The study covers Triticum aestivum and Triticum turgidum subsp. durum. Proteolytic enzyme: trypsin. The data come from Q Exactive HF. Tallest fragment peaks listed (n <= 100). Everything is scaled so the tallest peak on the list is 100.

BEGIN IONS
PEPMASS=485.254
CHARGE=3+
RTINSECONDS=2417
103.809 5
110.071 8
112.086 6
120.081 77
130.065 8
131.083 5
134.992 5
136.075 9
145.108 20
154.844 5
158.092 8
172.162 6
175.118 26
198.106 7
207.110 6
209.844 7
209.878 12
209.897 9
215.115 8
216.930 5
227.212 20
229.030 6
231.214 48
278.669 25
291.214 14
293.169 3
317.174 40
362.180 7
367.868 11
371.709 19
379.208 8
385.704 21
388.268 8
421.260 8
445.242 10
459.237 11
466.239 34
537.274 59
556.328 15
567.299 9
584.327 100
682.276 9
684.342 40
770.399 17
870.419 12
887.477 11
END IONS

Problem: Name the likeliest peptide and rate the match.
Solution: [iTRAQ4plex]-RGPEWFASFGR
Match confidence: 99%
Close rivals: none found

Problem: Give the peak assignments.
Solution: 112.086 [imm(R-NH3)]; 120.081 [imm(F)]; 145.108 [intact tag]; 158.092 [y1-NH3]; 175.118 [y1]; 215.115 [y2-NH3]; 362.180 [y3-NH3]; 379.208 [y3]; 385.704 [b5^2]; 459.237 [b6^2]; 466.239 [y4]; 537.274 [y5]; 556.328 [a4]; 567.299 [b4-NH3]; 584.327 [b4]; 684.342 [y6]; 770.399 [b5]; 870.419 [y7]

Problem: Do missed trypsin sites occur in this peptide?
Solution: 1, located after R1.

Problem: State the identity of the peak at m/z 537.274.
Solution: At m/z 537.274: y5, corresponding to the last 5 residues (ASFGR), charge 1+.

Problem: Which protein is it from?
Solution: NADH dehydrogenase [ubiquinone] flavoprotein 1, mitochondrial (TRITD_2Bv1G110570, A0A9R1RL91, Triticum turgidum), residues 298 to 308 (other genes whose proteins hold it: 4).

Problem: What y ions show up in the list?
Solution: y1, y3, y4, y5, y6 and y7.